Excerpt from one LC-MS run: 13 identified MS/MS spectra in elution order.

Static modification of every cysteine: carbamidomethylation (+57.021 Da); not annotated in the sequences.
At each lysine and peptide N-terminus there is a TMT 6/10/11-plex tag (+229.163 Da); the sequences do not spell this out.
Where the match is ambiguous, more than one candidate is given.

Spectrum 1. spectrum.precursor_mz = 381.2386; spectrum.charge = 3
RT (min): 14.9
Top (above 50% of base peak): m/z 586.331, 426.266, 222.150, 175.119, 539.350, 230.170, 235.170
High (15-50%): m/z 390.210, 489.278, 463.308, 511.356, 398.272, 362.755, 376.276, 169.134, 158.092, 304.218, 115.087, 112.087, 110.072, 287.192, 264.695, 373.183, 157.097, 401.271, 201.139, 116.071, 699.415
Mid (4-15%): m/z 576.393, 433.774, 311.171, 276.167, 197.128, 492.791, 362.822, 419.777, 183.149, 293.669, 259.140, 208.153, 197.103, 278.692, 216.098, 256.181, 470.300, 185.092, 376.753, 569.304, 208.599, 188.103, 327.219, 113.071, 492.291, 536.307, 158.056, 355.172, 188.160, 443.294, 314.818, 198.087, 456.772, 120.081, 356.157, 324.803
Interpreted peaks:
| m/z | ion |
|---|---|
| 175.119 | y1 +R |
| 276.167 | y2 +T |
| 390.210 | y3 +N |
| 489.278 | y4 +V |
| 586.331 | y5 +P |
| 293.669 | y5 2+ |
| 699.415 | y6 +I |
| 287.192 | b1 +G |
| 443.294 | b2 +R |
| 222.150 | b2 2+ |
| 278.692 | b3 2+ +I |
| 327.219 | b4 2+ +P |
| 376.753 | b5 2+ +V |
| 433.774 | b6 2+ +N |
| 158.092 | y1-NH3 |
| 259.140 | y2-NH3 |
| 373.183 | y3-NH3 |
| 569.304 | y5-NH3 |
| 426.266 | b2-NH3 |
| 539.350 | b3-NH3 |
| 169.134 | int PV-CO |
| 188.103 | int NT-CO |
| 197.128 | int PV |
| 198.087 | int NT-H2O |
| 216.098 | int NT |
| 311.171 | int PVN |
| 112.087 | imm(R-NH3) |
| 230.170 | whole tag |
Call: GRIPVNTR (99%)
Precursor error: +0.8 ppm
Matched intensity: 58%
Organism: Homo sapiens
Measured neutral mass: 1140.694 Da

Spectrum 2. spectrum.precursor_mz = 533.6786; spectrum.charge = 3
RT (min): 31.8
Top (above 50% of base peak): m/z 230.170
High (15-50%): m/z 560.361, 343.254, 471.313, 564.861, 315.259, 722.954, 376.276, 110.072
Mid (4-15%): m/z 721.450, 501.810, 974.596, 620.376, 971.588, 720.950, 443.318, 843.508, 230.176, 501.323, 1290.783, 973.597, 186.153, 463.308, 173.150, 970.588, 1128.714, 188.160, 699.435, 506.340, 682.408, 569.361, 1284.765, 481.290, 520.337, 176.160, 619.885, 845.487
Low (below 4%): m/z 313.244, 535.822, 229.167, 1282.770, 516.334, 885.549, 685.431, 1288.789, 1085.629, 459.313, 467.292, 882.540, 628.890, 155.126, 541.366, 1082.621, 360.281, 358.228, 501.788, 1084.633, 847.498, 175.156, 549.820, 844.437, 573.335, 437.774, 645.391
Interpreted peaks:
| m/z | ion |
|---|---|
| 376.276 | y1 +K |
| 463.308 | y2 +S |
| 560.361 | y3 +P |
| 459.313 | y4 2+ +K |
| 516.334 | y5 2+ +N |
| 1128.714 | y6 +P |
| 564.861 | y6 2+ |
| 628.890 | y7 2+ +Q |
| 343.254 | b1 +L |
| 471.313 | b2 +Q |
| 682.408 | b4 +PN |
| 520.337 | b5 2+ +K |
| 619.885 | y7-H2O 2+ |
| 620.376 | y7-NH3 2+ |
| 315.259 | a1 |
| 443.318 | a2 |
| 569.361 | int PNK |
| 230.170 | whole tag |
Call: LQPNKPSK (99%)
Precursor error: +1.0 ppm
Matched intensity: 56%
Organism: Homo sapiens
Measured neutral mass: 1598.014 Da

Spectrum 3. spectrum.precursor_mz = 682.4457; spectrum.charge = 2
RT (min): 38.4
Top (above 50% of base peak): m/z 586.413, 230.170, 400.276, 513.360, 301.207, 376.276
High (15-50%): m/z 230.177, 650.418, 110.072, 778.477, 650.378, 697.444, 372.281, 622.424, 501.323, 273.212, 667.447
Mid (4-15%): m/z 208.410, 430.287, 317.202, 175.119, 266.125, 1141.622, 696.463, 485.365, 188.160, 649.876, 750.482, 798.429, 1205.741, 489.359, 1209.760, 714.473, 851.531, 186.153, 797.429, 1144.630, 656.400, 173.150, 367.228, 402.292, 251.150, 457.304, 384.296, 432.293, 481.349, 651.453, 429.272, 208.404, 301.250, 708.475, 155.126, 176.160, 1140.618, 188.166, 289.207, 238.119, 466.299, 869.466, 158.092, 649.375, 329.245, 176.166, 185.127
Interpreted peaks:
| m/z | ion |
|---|---|
| 376.276 | y1 +K |
| 489.359 | y2 +L |
| 586.413 | y3 +P |
| 714.473 | y4 +Q |
| 851.531 | y5 +H |
| 301.207 | b1 +A |
| 400.276 | b2 +V |
| 513.360 | b3 +L |
| 650.418 | b4 +H |
| 778.477 | b5 +Q |
| 696.463 | y4-H2O |
| 697.444 | y4-NH3 |
| 273.212 | a1 |
| 372.281 | a2 |
| 485.365 | a3 |
| 622.424 | a4 |
| 750.482 | a5 |
| 251.150 | int LH |
| 266.125 | int HQ |
| 110.072 | imm(H) |
| 230.170 | whole tag |
Call: AVLHQPLK (99%)
Precursor error: +1.1 ppm
Matched intensity: 64%
Organism: Homo sapiens
Measured neutral mass: 1362.877 Da

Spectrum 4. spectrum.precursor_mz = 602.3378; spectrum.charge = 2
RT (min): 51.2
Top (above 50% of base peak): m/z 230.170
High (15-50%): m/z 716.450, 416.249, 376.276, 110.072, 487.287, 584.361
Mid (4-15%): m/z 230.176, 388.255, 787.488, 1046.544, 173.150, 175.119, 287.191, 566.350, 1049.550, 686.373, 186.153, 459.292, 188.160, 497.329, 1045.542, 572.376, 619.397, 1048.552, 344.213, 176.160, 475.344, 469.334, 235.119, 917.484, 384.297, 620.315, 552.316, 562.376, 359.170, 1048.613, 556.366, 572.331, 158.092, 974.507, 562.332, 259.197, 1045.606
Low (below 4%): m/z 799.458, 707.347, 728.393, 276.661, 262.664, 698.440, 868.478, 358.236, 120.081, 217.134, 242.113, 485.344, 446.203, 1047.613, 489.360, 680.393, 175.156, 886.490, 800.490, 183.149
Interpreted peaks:
| m/z | ion |
|---|---|
| 175.119 | y1 +R |
| 620.315 | y5 |
| 707.347 | y6 +S |
| 917.484 | y8 +PL |
| 287.191 | b1 +G |
| 497.329 | b3 +PL |
| 584.361 | b4 +S |
| 158.092 | y1-NH3 |
| 359.170 | y3-NH3 |
| 566.350 | b4-H2O |
| 259.197 | a1 |
| 469.334 | a3 |
| 556.366 | a4 |
| 120.081 | imm(F) |
| 230.170 | whole tag |
Call: GPLSPFNSR (98%)
Precursor error: -0.0 ppm
Matched intensity: 33%
Organism: Homo sapiens
Measured neutral mass: 1202.661 Da

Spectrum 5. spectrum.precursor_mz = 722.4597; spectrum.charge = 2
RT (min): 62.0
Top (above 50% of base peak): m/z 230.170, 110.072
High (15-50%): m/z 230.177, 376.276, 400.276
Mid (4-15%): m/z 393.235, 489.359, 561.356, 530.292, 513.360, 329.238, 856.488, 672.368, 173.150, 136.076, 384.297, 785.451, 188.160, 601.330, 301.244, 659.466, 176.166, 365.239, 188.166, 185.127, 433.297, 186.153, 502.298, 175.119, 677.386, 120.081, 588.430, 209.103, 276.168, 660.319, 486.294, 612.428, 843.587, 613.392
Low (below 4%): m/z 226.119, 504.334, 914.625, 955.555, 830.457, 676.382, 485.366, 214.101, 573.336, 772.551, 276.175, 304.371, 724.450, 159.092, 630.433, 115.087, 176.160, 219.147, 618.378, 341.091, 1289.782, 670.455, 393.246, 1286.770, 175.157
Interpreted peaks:
| m/z | ion |
|---|---|
| 376.276 | y1 +K |
| 489.359 | y2 +L |
| 588.430 | y3 +V |
| 659.466 | y4 +A |
| 772.551 | y5 +L |
| 843.587 | y6 +A |
| 914.625 | y7 +A |
| 393.235 | b1 +Y |
| 530.292 | b2 +H |
| 601.330 | b3 +A |
| 672.368 | b4 +A |
| 785.451 | b5 +L |
| 856.488 | b6 +A |
| 955.555 | b7 +V |
| 365.239 | a1 |
| 502.298 | a2 |
| 573.336 | a3 |
| 110.072 | imm(H) |
| 136.076 | imm(Y) |
| 230.170 | whole tag |
Call: YHAALAVLK (99%)
Precursor error: +2.3 ppm
Matched intensity: 53%
Organism: Homo sapiens
Measured neutral mass: 1442.905 Da

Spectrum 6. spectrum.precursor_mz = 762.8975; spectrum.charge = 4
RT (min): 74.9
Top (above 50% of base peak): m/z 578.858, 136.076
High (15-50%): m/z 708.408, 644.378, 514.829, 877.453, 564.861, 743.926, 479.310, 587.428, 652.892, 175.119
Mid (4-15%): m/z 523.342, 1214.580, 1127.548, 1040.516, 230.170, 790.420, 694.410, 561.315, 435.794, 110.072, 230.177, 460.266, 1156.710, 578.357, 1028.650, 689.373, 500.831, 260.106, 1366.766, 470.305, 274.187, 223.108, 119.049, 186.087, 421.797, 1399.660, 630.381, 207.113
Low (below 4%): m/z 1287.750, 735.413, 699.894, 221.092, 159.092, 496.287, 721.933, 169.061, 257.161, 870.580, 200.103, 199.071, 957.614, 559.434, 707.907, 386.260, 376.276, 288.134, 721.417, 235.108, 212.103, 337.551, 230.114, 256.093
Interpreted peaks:
| m/z | ion |
|---|---|
| 175.119 | y1 +R |
| 274.187 | y2 +V |
| 460.266 | y3 +W |
| 561.315 | y4 +T |
| 689.373 | y5 +Q |
| 790.420 | y6 +T |
| 877.453 | y7 +S |
| 1040.516 | y8 +Y |
| 1127.548 | y9 +S |
| 1214.580 | y10 +S |
| 1399.660 | y12 +GQ |
| 587.428 | b1 +K |
| 386.260 | b3 2+ +PS |
| 870.580 | b4 +V |
| 435.794 | b4 2+ |
| 957.614 | b5 +S |
| 479.310 | b5 2+ |
| 1028.650 | b6 +A |
| 514.829 | b6 2+ |
| 1156.710 | b7 +Q |
| 578.858 | b7 2+ |
| 1287.750 | b8 +M |
| 644.378 | b8 2+ |
| 708.408 | b9 2+ +Q |
| 743.926 | b10 2+ +A |
| 257.161 | y2-NH3 |
| 470.305 | b5-H2O 2+ |
| 699.894 | b9-NH3 2+ |
| 735.413 | b10-NH3 2+ |
| 559.434 | a1 |
| 186.087 | int GQ |
| 200.103 | int AQ |
| 207.113 | int AY-CO |
| 212.103 | int TQ-H2O |
| 221.092 | int YG |
| 230.114 | int TQ |
| 235.108 | int AY |
| 260.106 | int QM |
| 288.134 | int TW |
| 136.076 | imm(Y) |
| 159.092 | imm(W) |
| 230.170 | whole tag |
Call: KPSVSAQMQAYGQSSYSTQTWVR (99%)
Precursor error: +2.2 ppm
Matched intensity: 79%
Organism: Homo sapiens
Measured neutral mass: 3047.561 Da

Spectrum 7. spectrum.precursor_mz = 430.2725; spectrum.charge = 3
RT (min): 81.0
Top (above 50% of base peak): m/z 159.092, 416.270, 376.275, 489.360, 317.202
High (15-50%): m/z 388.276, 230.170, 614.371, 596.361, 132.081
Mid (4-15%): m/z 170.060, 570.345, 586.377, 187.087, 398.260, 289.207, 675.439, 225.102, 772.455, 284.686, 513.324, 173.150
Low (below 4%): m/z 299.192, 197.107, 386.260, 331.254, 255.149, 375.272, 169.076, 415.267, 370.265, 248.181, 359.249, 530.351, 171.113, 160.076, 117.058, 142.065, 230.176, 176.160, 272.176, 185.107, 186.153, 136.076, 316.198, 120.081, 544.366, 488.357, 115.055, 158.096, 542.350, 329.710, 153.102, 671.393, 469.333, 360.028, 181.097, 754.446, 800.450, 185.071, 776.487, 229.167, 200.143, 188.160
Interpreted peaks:
| m/z | ion |
|---|---|
| 376.275 | y1 +K |
| 489.360 | y2 +L |
| 675.439 | y3 +W |
| 776.487 | y4 +T |
| 317.202 | b1 +S |
| 416.270 | b2 +V |
| 513.324 | b3 +P |
| 614.371 | b4 +T |
| 800.450 | b5 +W |
| 359.249 | y1-NH3 |
| 329.710 | y3-NH3 2+ |
| 398.260 | b2-H2O |
| 596.361 | b4-H2O |
| 289.207 | a1 |
| 388.276 | a2 |
| 586.377 | a4 |
| 772.455 | a5 |
| 159.092 | imm(W) |
| 230.170 | whole tag |
Call: SVPTWLK (99%)
Precursor error: +0.0 ppm
Matched intensity: 78%
Organism: Homo sapiens
Measured neutral mass: 1287.796 Da

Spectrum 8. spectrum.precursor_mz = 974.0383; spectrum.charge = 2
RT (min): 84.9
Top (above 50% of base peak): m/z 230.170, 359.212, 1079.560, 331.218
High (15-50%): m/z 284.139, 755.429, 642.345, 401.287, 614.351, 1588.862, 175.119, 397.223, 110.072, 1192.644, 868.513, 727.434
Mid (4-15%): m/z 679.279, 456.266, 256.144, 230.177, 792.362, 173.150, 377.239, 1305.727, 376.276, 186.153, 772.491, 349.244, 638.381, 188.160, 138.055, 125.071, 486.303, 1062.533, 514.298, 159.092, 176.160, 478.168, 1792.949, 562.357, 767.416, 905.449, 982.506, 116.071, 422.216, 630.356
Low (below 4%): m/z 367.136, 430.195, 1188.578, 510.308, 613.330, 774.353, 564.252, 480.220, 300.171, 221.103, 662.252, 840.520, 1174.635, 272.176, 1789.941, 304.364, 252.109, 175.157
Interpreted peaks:
| m/z | ion |
|---|---|
| 175.119 | y1 +R |
| 401.287 | y3 +II |
| 630.356 | y5 +ND |
| 767.416 | y6 +H |
| 982.506 | y8 +SQ |
| 1079.560 | y9 +P |
| 1192.644 | y10 +L |
| 1305.727 | y11 +L |
| 1588.862 | y13 +PW |
| 359.212 | b1 +E |
| 456.266 | b2 +P |
| 642.345 | b3 +W |
| 755.429 | b4 +L |
| 868.513 | b5 +L |
| 613.330 | y5-NH3 |
| 1062.533 | y9-NH3 |
| 1174.635 | y10-H2O |
| 331.218 | a1 |
| 614.351 | a3 |
| 727.434 | a4 |
| 840.520 | a5 |
| 252.109 | int HN |
| 256.144 | int PW-CO |
| 272.176 | int WL-CO |
| 284.139 | int PW |
| 300.171 | int WL |
| 367.136 | int HND |
| 397.223 | int PWL |
| 480.220 | int HNDI |
| 510.308 | int PWLL |
| 564.252 | int PSQHN |
| 679.279 | int PSQHND |
| 110.072 | imm(H) |
| 159.092 | imm(W) |
| 230.170 | whole tag |
Call: EPWLLPSQHNDIIR (99%)
Precursor error: +2.2 ppm
Matched intensity: 79%
Organism: Homo sapiens
Measured neutral mass: 1946.062 Da

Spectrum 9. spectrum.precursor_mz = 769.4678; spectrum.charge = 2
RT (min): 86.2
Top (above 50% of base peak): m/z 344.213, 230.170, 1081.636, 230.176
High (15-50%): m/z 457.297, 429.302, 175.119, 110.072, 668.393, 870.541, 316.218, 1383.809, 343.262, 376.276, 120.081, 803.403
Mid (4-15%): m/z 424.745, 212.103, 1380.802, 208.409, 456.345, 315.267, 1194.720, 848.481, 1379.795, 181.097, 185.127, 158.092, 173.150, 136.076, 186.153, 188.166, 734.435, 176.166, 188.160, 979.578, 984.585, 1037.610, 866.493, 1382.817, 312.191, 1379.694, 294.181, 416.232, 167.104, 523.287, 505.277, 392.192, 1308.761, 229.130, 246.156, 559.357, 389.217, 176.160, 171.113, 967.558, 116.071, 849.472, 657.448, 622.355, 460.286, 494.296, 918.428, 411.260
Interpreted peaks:
| m/z | ion |
|---|---|
| 175.119 | y1 +R |
| 246.156 | y2 +A |
| 460.286 | y4 +TI |
| 559.357 | y5 +V |
| 870.541 | y8 +PTL |
| 984.585 | y9 +N |
| 1081.636 | y10 +P |
| 1194.720 | y11 +L |
| 344.213 | b1 +N |
| 457.297 | b2 +L |
| 668.393 | b4 +PN |
| 866.493 | b6 +PT |
| 979.578 | b7 +L |
| 158.092 | y1-NH3 |
| 229.130 | y2-NH3 |
| 967.558 | y9-NH3 |
| 848.481 | b6-H2O |
| 849.472 | b6-NH3 |
| 316.218 | a1 |
| 429.302 | a2 |
| 185.127 | int IA |
| 212.103 | int PN |
| 294.181 | int PTL-H2O |
| 312.191 | int PTL |
| 411.260 | int PTLV |
| 523.287 | int PNPTL |
| 622.355 | int PNPTLV |
| 230.170 | whole tag |
Call: NLPNPTLVTIAR (99%)
Precursor error: +1.3 ppm
Matched intensity: 59%
Organism: Homo sapiens
Measured neutral mass: 1536.921 Da

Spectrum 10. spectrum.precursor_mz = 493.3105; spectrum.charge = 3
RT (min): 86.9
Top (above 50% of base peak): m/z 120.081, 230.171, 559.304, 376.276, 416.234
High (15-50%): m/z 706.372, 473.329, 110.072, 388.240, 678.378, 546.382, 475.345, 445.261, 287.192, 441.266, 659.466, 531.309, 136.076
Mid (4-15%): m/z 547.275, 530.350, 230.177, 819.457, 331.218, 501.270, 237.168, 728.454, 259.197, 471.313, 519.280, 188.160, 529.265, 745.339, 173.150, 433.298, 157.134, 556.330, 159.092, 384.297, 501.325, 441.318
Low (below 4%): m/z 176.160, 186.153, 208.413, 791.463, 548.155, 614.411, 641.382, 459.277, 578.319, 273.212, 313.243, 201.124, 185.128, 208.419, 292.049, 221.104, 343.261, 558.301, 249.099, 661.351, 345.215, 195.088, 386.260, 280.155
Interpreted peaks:
| m/z | ion |
|---|---|
| 376.276 | y1 +K |
| 475.345 | y2 +V |
| 546.382 | y3 +A |
| 659.466 | y4 +I |
| 331.218 | b1 +T |
| 445.261 | b2 +N |
| 559.304 | b3 +N |
| 706.372 | b4 +F |
| 819.457 | b5 +I |
| 531.309 | a3 |
| 678.378 | a4 |
| 791.463 | a5 |
| 157.134 | int IA-CO |
| 185.128 | int IA |
| 120.081 | imm(F) |
| 230.171 | whole tag |
Call: TNNFIIAVK (99%)
Precursor error: +1.8 ppm
Matched intensity: 56%
Organism: Homo sapiens
Measured neutral mass: 1476.910 Da

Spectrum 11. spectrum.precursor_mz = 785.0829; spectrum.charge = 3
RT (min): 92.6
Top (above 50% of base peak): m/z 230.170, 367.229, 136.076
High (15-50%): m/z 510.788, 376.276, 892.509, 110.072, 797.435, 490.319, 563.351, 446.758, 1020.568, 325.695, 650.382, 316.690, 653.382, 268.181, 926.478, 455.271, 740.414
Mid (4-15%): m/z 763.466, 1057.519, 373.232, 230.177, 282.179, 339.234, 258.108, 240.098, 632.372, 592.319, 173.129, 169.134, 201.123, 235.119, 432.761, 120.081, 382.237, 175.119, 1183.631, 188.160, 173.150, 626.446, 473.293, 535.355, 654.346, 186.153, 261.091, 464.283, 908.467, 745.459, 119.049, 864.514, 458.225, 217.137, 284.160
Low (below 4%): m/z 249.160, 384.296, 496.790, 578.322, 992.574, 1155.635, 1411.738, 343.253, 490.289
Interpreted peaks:
| m/z | ion |
|---|---|
| 376.276 | y1 +K |
| 490.319 | y2 +N |
| 653.382 | y3 +Y |
| 740.414 | y4 +S |
| 797.435 | y5 +G |
| 926.478 | y6 +E |
| 1057.519 | y7 +M |
| 367.229 | b1 +H |
| 464.283 | b2 +P |
| 563.351 | b3 +V |
| 282.179 | b3 2+ |
| 650.382 | b4 +S |
| 325.695 | b4 2+ |
| 763.466 | b5 +L |
| 382.237 | b5 2+ |
| 892.509 | b6 +E |
| 446.758 | b6 2+ |
| 1020.568 | b7 +Q |
| 510.788 | b7 2+ |
| 1183.631 | b8 +Y |
| 592.319 | b8 2+ |
| 473.293 | y2-NH3 |
| 908.467 | y6-H2O |
| 632.372 | b4-H2O |
| 316.690 | b4-H2O 2+ |
| 745.459 | b5-H2O |
| 373.232 | b5-H2O 2+ |
| 339.234 | a1 |
| 535.355 | a3 |
| 864.514 | a6 |
| 992.574 | a7 |
| 1155.635 | a8 |
| 173.129 | int SL-CO |
| 201.123 | int SL |
| 240.098 | int EQ-H2O |
| 258.108 | int EQ |
| 261.091 | int ME |
| 284.160 | int PVS |
| 458.225 | int SLEQ |
| 654.346 | int PVSLEQ |
| 110.072 | imm(H) |
| 136.076 | imm(Y) |
| 230.170 | whole tag |
Call: HPVSLEQYLMEGSYNK (99%)
Precursor error: +3.4 ppm
Matched intensity: 85%
Organism: Homo sapiens
Measured neutral mass: 2352.227 Da

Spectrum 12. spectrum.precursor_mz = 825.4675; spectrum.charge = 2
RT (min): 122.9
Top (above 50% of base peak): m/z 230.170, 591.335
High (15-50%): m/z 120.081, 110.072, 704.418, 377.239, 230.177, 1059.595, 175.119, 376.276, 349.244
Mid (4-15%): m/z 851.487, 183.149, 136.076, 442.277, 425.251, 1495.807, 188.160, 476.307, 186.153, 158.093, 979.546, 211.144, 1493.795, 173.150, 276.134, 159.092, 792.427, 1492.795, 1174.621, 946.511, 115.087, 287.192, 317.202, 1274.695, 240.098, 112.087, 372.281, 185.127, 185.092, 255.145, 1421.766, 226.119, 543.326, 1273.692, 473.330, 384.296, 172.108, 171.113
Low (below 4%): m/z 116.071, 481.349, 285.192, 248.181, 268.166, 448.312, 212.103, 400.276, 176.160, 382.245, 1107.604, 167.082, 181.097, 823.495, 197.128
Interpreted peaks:
| m/z | ion |
|---|---|
| 175.119 | y1 +R |
| 442.277 | y4 +PLG |
| 543.326 | y5 +T |
| 946.511 | y8 +FQQ |
| 1059.595 | y9 +I |
| 1174.621 | y10 +D |
| 1273.692 | y11 +V |
| 377.239 | b1 +F |
| 476.307 | b2 +V |
| 591.335 | b3 +D |
| 704.418 | b4 +I |
| 851.487 | b5 +F |
| 979.546 | b6 +Q |
| 1107.604 | b7 +Q |
| 158.093 | y1-NH3 |
| 425.251 | y4-NH3 |
| 349.244 | a1 |
| 448.312 | a2 |
| 823.495 | a5 |
| 171.113 | int LG |
| 183.149 | int PL-CO |
| 211.144 | int PL |
| 268.166 | int PLG |
| 276.134 | int FQ |
| 112.087 | imm(R-NH3) |
| 120.081 | imm(F) |
| 230.170 | whole tag |
| 1274.695 | y11 13C |
Call: FVDIFQQTPLGR (99%)
Precursor error: +3.9 ppm
Matched intensity: 64%
Organism: Homo sapiens
Measured neutral mass: 1648.920 Da

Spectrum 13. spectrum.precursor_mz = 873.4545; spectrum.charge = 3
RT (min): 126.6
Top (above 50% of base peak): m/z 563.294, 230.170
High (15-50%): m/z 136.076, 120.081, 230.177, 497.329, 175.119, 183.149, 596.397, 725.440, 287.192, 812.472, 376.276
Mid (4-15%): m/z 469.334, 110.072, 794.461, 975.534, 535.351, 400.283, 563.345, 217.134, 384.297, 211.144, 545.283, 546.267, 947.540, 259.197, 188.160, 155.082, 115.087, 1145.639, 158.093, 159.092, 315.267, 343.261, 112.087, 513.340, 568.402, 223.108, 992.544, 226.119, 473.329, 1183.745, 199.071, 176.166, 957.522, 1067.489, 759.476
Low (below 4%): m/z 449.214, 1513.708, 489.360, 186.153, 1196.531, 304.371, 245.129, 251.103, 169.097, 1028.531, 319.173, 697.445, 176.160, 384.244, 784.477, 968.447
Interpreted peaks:
| m/z | ion |
|---|---|
| 175.119 | y1 +R |
| 319.173 | y3 +GS |
| 563.294 | y5 +PF |
| 287.192 | b1 +G |
| 384.244 | b2 +P |
| 497.329 | b3 +I |
| 596.397 | b4 +V |
| 725.440 | b5 +E |
| 812.472 | b6 +S |
| 975.534 | b7 +Y |
| 1145.639 | b9 +IG |
| 1028.531 | b16 2+ |
| 158.093 | y1-NH3 |
| 449.214 | y4-NH3 |
| 545.283 | y5-H2O |
| 546.267 | y5-NH3 |
| 1067.489 | y9-NH3 |
| 1196.531 | y10-NH3 |
| 1513.708 | y13-NH3 |
| 794.461 | b6-H2O |
| 957.522 | b7-H2O |
| 259.197 | a1 |
| 469.334 | a3 |
| 568.402 | a4 |
| 697.445 | a5 |
| 784.477 | a6 |
| 947.540 | a7 |
| 183.149 | int PI-CO |
| 211.144 | int PI |
| 217.134 | int PF-CO |
| 223.108 | int SY-CO |
| 245.129 | int PF |
| 251.103 | int SY |
| 112.087 | imm(R-NH3) |
| 120.081 | imm(F) |
| 136.076 | imm(Y) |
| 230.170 | whole tag |
Call: GPIVESYIGFIESYRDPFGSR (99%)
Precursor error: +1.4 ppm
Matched intensity: 72%
Organism: Homo sapiens
Measured neutral mass: 2617.342 Da

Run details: The specimen is from Homo sapiens. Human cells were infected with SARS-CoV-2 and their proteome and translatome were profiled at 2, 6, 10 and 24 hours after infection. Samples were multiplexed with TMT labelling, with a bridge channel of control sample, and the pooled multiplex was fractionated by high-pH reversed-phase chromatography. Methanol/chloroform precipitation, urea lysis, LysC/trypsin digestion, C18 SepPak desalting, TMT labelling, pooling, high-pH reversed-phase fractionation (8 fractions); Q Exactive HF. Experimental condition: run type: fraction series; material: cells; fraction: 7. The proteins were cleaved with trypsin. Fragmentation by HCD; spectra measured on Q Exactive HF.